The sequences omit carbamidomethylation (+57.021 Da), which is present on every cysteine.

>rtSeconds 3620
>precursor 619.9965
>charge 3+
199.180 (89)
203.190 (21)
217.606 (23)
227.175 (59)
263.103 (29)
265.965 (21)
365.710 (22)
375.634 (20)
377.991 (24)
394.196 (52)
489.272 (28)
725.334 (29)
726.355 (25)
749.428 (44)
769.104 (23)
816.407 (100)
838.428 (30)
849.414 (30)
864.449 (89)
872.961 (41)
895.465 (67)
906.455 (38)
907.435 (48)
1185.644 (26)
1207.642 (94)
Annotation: {"a2": 199.180, "b2": 227.175, "int. FD": 263.103, "y6": 749.428, "y14 2+": 816.407, "y7": 864.449, "y15 2+": 872.961, "b8": 895.465, "y10": 1207.642}
Leading candidate: IIGTHEPFVDQFDVLK (strong)
PTMs: none | Chemical formula: C87H132N20O25 | Error: +0.2 ppm | Bonds covered: 6 of 15 | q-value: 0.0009 | Protein match: Uncharacterized protein (FEAC_24340, A0A0D8FRA0) | Residues: 270-285 | Species: Ferrimicrobium acidiphilum | Observed mass: 1856.968 Da | Order taken from the database: G3-E6, P7-F8, Q11-K16

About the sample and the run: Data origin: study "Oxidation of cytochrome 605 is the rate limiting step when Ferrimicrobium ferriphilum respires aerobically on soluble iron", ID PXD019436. The sample comes from Ferrimicrobium acidiphilum DSM 19497. Recorded for this sample: strain: DSM 19497; material: cells. Enzyme used for proteolysis: trypsin. Recorded with HCD fragmentation (instrument: Orbitrap Fusion).